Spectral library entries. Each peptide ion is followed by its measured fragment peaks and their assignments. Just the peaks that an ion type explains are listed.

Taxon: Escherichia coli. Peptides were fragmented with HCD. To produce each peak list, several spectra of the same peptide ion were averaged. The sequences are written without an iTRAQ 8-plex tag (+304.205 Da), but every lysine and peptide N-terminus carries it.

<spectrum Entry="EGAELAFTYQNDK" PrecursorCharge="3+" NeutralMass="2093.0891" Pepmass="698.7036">
<peak_mz>1105.5890 1022.5472 875.4823 808.4515 804.4445 791.4263 691.3596 680.3916 663.3629 566.3470 562.3133 451.3190 434.2558 305.2119 136.0768 102.0561 101.0722</peak_mz>
<h>1180 1084 5239 1037 4660 1413 7870 2641 1183 1721 2052 4826 1988 2491 9999 1099 1594</h>
<assignment>"b8-H2O" "b7" "b6" "y4" "b5" "y4-NH3" "b4" "y3" "y3-NH3" "y2" "b3" "y1" "b1" "cleaved tag" "imm. Y" "imm. E" "imm. Q"</assignment>
</spectrum>
Confidence: 0.99